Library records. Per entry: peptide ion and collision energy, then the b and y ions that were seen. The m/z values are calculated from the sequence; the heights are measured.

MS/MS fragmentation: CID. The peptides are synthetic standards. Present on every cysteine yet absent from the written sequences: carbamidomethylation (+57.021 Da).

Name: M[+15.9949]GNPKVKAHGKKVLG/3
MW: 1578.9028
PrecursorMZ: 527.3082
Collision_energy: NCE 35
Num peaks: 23
189.1234 4 y2
205.0641 8 b2
301.2052 4 y6^2
319.1071 12 b3
369.7347 38 y7^2
405.2532 29 y8^2
416.2867 4 y4
421.7313 17 b8^2
469.3007 17 y9^2
490.2607 25 b9^2
518.7715 29 b10^2
544.3817 8 y5
582.8190 12 b11^2
601.4032 21 y6
631.4088 100 y12^2
643.3232 4 b6
646.8665 17 b12^2
688.4302 21 y13^2
696.4006 25 b13^2
716.9410 21 y14^2
738.4621 12 y7
771.4182 8 b7
809.4992 8 y8

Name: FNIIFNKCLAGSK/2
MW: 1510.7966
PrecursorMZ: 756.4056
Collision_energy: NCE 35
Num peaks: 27
234.1448 2 y2
262.1186 37 b2
291.1663 8 y3
362.2034 10 y4
375.2027 32 b3
439.2317 2 y8^2
475.2875 6 y5
488.2867 7 b4
512.7659 8 y9^2
569.3079 20 y10^2
575.8075 1 b9^2
611.3260 1 b10^2
625.8499 33 y11^2
635.3181 31 y6
682.8714 9 y12^2
683.3528 7 b12^2
749.3981 3 b6
763.4131 7 y7
877.4560 38 y8
1024.5244 100 y9
1037.5237 3 b8
1137.6085 46 y10
1150.6078 5 b9
1221.6449 7 b10
1250.6925 9 y11
1278.6664 2 b11
1365.6984 3 b12

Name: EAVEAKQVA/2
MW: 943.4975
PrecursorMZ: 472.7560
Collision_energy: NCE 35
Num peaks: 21
189.1234 7 y2
201.0870 9 b2
258.6606 1 y5^2
300.1554 7 b3
314.6687 3 b6^2
317.1819 3 y3
323.1819 2 y6^2
372.7162 8 y7^2
378.6980 7 b7^2
408.2347 4 y8^2
428.2322 100 b8^2
429.1980 43 b4
445.2769 23 y4
500.2351 4 b5
516.3140 16 y5
628.3301 5 b6
645.3566 17 y6
744.4250 12 y7
756.3887 7 b7
815.4622 3 y8
855.4570 3 b8

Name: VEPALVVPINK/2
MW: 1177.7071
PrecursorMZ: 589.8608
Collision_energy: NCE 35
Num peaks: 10
229.1183 4 b2
471.2926 14 y4
475.8053 100 y9^2
510.2922 7 b5
570.3610 10 y5
609.3607 7 b6
669.4294 11 y6
708.4291 12 b7
782.5134 5 y7
950.6033 18 y9

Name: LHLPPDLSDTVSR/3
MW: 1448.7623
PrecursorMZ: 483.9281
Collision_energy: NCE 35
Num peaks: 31
175.1190 5 y1
231.1472 1 b4^2
251.1503 10 b2
262.1510 22 y2
279.6736 1 b5^2
289.1506 5 y5^2
332.6667 22 y6^2
337.1870 9 b6^2
361.2194 34 y3
364.2343 10 b3
389.2087 13 y7^2
393.7291 100 b7^2
437.2451 64 b8^2
446.7222 3 y8^2
461.2871 6 b4
462.2671 40 y4
494.7585 14 b9^2
495.2485 17 y9^2
543.7749 4 y10^2
545.2824 55 b10^2
558.3398 1 b5
577.2940 56 y5
594.8166 30 b11^2
600.3170 3 y11^2
638.3326 9 b12^2
664.3260 30 y6
668.8464 10 y12^2
673.3668 29 b6
777.4101 3 y7
786.4509 25 b7
873.4828 4 b8

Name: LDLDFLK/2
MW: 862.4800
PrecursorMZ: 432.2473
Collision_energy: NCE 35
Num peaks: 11
147.1128 3 y1
229.1183 36 b2
260.1969 1 y2
342.2024 3 b3
407.2653 6 y3
457.2293 2 b4
522.2922 16 y4
604.2977 2 b5
635.3763 100 y5
717.3818 3 b6
750.4033 32 y6

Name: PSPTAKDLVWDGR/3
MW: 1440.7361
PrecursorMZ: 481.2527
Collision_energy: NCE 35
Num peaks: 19
185.0921 9 b2
232.1404 7 y2
267.1270 1 y4^2
347.1674 2 y3
349.1794 4 b7^2
383.1925 1 b4
405.7214 1 b8^2
454.2296 2 b5
455.2556 4 b9^2
530.2827 2 y9^2
533.2466 14 y4
580.8066 2 y10^2
582.3246 2 b6
605.8088 11 b11^2
629.3329 100 y11^2
632.3151 4 y5
672.8489 15 y12^2
745.3992 2 y6
860.4261 1 y7